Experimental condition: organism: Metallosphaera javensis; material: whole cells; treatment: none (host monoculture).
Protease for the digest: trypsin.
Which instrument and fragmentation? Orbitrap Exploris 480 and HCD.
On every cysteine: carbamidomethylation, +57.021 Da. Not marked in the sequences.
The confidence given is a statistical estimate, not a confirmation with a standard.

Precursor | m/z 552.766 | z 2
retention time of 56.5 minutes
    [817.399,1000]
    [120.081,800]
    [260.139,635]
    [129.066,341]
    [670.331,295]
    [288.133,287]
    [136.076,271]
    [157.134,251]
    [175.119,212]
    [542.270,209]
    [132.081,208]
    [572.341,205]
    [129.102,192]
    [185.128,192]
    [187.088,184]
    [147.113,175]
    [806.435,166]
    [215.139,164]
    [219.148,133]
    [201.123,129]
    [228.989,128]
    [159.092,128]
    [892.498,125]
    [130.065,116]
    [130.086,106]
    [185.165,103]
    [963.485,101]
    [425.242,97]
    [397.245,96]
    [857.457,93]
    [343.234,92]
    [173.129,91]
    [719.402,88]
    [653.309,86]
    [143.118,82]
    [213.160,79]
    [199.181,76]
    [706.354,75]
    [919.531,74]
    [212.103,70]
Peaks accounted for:
mz,ion
175.119,y1 +R
542.270,y4 +GYF
670.331,y5 +Q
817.399,y6 +F
288.133,b2 +TW
653.309,y5-NH3
260.139,a2
120.081,Imm-F
136.076,Imm-Y
159.092,Imm-W
Proposed peptide: TWFQGYFR - confident, 99%
Chemical formula: C55H69N13O12 | Matched intensity: 49% | Backbone bonds with an ion: 4 of 7 | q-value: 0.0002 | Residues the ladder does not order: T1-W2, G5-F7